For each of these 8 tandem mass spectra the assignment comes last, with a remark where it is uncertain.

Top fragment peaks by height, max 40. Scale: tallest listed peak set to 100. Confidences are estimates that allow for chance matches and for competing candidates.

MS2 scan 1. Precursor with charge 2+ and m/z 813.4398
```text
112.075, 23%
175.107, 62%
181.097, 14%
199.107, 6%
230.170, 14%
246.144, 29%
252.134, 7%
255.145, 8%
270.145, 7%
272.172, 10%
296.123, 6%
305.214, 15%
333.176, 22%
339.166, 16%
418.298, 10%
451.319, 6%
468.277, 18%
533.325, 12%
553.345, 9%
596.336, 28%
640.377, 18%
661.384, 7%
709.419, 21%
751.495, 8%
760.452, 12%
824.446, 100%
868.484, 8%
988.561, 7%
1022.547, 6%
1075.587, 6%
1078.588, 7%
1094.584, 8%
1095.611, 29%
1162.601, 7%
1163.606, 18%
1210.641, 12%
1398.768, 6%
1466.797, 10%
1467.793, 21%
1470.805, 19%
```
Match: no confident match
Precursor neutral mass: 1624.865 Da

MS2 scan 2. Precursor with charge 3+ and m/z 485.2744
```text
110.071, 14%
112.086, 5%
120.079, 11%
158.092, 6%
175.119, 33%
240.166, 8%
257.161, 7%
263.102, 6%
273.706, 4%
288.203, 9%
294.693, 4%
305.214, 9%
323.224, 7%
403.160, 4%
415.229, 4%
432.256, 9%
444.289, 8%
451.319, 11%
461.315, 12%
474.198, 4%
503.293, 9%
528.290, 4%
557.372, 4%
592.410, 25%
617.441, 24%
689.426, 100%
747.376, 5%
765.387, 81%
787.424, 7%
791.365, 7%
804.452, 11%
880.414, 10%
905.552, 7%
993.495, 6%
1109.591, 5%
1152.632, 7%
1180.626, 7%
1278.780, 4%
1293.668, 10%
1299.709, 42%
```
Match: no reliable match
Precursor neutral mass: 1452.801 Da

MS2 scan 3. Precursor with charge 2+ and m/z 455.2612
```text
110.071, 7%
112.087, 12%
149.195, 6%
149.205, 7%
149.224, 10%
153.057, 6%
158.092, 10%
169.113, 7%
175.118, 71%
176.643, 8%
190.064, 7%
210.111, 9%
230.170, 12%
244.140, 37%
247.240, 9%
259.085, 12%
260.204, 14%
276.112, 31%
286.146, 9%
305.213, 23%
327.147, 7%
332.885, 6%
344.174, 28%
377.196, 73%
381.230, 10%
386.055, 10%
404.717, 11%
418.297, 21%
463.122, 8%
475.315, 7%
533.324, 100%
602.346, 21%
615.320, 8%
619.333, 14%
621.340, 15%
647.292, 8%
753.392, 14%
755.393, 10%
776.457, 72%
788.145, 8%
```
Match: unidentified
Precursor neutral mass: 908.508 Da

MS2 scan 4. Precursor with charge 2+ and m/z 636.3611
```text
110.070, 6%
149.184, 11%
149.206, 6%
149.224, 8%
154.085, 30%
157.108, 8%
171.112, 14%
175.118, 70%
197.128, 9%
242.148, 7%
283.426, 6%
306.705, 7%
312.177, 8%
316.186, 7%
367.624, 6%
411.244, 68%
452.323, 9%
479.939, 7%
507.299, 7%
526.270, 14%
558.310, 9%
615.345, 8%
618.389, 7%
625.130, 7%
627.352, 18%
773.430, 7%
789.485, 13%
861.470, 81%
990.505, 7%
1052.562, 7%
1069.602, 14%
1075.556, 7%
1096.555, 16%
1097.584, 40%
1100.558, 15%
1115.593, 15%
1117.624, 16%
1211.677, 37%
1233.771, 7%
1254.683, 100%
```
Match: unassigned
Precursor neutral mass: 1270.708 Da

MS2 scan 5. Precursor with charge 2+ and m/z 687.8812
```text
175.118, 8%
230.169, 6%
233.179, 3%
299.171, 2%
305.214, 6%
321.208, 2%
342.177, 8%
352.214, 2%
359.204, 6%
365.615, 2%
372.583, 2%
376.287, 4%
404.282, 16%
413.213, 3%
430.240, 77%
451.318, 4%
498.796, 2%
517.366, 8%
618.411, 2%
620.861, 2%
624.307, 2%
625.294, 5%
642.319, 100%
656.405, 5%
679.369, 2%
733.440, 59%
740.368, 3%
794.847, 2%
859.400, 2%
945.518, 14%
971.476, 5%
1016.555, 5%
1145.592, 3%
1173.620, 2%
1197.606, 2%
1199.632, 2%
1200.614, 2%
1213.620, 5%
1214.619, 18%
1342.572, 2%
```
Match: none found
Precursor neutral mass: 1373.748 Da

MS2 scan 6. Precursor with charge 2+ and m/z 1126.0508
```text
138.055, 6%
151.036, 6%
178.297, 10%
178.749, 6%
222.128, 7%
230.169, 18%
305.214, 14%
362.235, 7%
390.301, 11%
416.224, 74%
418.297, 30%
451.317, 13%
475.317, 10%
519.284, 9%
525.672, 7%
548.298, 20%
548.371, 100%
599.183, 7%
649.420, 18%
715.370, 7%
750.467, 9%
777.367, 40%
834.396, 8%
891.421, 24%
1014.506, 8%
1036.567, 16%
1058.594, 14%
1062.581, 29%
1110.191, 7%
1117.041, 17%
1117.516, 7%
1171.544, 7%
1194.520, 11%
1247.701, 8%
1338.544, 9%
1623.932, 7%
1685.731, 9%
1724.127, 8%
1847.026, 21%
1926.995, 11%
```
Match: [TMTpro]-GADNDGSGSESGYTTPK[TMTpro]
Match confidence: very strong, 98%
Matched intensity: 41%; Organism: Mus musculus; Precursor neutral mass: 2250.087 Da
Assignments:
| m/z | ion |
|---|---|
| 305.21 | whole tag |
| 362.24 | b_1 |
| 451.32 | y_1 |
| 548.30 | b_3 |
| 548.37 | y_2 |
| 649.42 | y_3 |
| 750.47 | y_4 |
| 777.37 | b_5 |
| 834.40 | b_6 |
| 1117.04 | prec-H2O^2 |
| 1194.52 | b_10 |
| 1685.73 | b_15-H2O |

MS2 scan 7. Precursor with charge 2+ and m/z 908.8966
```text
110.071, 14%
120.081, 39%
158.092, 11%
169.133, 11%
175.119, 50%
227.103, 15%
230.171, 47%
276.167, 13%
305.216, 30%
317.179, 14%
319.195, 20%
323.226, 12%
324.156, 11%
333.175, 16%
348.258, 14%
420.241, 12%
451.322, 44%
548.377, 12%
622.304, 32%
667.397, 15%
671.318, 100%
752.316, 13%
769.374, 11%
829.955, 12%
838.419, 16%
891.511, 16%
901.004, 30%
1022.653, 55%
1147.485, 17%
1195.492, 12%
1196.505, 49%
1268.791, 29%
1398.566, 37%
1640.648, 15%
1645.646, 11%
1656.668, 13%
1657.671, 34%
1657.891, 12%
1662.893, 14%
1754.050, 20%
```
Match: [+304.2071]-DSDFLC[+45.9877]DYGFER
Match confidence: moderate, 65%
Close rivals: another sequence or form, very weak, 35%
Precursor neutral mass: 1815.779 Da
Assignments:
| m/z | ion |
|---|---|
| 120.08 | imm. F |
| 158.09 | y_1-NH3 |
| 175.12 | y_1 |
| 305.22 | whole tag |
| 420.24 | b_1 |
| 622.30 | b_3 |
| 671.32 | y_5 |
| 769.37 | b_4 |
| 1195.49 | y_9 |

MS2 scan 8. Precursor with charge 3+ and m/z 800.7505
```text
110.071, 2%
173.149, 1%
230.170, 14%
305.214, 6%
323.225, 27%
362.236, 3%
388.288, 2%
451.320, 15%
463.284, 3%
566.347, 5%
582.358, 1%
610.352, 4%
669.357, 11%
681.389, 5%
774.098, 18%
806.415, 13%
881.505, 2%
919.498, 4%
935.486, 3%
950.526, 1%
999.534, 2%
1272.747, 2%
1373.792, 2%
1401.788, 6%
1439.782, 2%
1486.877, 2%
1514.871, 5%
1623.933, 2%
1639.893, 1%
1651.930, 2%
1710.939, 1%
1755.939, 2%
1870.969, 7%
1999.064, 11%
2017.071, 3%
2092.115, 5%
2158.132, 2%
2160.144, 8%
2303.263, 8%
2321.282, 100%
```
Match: no peptide assigned
Precursor neutral mass: 2399.230 Da

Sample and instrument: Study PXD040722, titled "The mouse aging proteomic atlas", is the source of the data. The origin of the sample is Mus musculus. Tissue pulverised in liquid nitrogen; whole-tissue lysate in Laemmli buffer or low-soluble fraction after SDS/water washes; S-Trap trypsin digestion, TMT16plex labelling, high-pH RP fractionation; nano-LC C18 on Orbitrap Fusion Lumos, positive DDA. Proteins were subjected to digestion with trypsin. MS instrument: Orbitrap Fusion Lumos.